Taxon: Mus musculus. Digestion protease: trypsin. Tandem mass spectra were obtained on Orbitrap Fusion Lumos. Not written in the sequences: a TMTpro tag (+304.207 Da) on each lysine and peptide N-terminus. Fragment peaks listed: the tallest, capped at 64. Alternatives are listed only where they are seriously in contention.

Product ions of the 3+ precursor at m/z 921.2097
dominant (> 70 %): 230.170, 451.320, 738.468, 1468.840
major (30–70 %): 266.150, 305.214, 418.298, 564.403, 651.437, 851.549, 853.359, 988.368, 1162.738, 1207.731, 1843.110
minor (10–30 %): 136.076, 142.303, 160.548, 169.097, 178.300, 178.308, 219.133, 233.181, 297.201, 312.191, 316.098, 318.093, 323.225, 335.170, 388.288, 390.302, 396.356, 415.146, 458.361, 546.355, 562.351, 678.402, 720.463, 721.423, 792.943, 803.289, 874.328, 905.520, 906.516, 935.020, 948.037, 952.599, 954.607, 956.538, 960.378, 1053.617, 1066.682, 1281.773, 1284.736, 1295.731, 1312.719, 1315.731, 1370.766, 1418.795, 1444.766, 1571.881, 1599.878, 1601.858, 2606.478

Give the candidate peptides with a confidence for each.
LQGGKDFNMPLTISSLK (99%)

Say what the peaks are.
y1 at 451.320, y2 at 564.403, y3 at 651.437, y4 at 738.468, y5 at 851.549, y6 at 952.599, y8 at 1162.738, b1 at 418.298, b2 at 546.355, b6 at 1207.731, b8 at 1468.840, b9 at 1599.878, b11(2+) at 905.520, y4-H2O at 720.463, a1 at 390.302, a9 at 1571.881, int PLT at 312.191, intact tag at 305.214

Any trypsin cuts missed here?
Yes: after K5 (1 in all).

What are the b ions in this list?
b1, b2, b6, b8, b9 and b11.

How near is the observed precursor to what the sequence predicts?
The m/z calculates to 921.2083, so the error is +1.6 ppm.

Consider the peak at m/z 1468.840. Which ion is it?
At m/z 1468.840 the ion is b8, which denotes the first 8 residues (LQGGKDFN), charge 1+.